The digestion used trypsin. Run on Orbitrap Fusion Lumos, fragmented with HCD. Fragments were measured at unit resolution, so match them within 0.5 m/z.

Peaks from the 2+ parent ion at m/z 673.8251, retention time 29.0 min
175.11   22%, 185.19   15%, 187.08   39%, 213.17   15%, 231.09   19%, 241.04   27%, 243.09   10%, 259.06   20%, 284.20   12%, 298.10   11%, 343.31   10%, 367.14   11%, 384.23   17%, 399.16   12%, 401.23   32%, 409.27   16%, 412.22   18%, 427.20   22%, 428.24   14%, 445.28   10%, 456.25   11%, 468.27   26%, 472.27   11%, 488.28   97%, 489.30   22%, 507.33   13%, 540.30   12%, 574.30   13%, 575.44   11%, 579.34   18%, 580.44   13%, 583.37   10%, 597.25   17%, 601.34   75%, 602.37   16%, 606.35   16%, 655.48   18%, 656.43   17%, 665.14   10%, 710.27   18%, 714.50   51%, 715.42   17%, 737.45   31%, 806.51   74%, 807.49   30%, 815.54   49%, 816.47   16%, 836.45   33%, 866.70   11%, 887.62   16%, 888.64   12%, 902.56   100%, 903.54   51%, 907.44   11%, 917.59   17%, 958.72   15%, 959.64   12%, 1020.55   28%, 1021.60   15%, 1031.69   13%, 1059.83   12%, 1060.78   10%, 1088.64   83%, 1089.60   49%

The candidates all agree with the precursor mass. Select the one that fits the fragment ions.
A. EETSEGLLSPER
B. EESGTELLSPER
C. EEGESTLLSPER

Choose C, EEGESTLLSPER. Number of matched b and y ions: 7 for A, 8 for B and 11 for C.

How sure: almost certain
Assigned peaks:
- y1, 175.11
- y3, 401.23
- y4, 488.28
- y5, 601.34
- y6, 714.50
- y7, 815.54
- y8, 902.56
- y9, 1031.69
- y10, 1088.64
- b2, 259.06
- b4, 445.28
- y3-NH3, 384.23
- y5-H2O, 583.37
- b2-H2O, 241.04
- b3-H2O, 298.10
- b4-H2O, 427.20
- a2, 231.09
- parent-H2O^2, 665.14
- y4 isotope, 489.30
- y5 isotope, 602.37
- y6 isotope, 715.42
- y7 isotope, 816.47
- y8 isotope, 903.54
- y10 isotope, 1089.60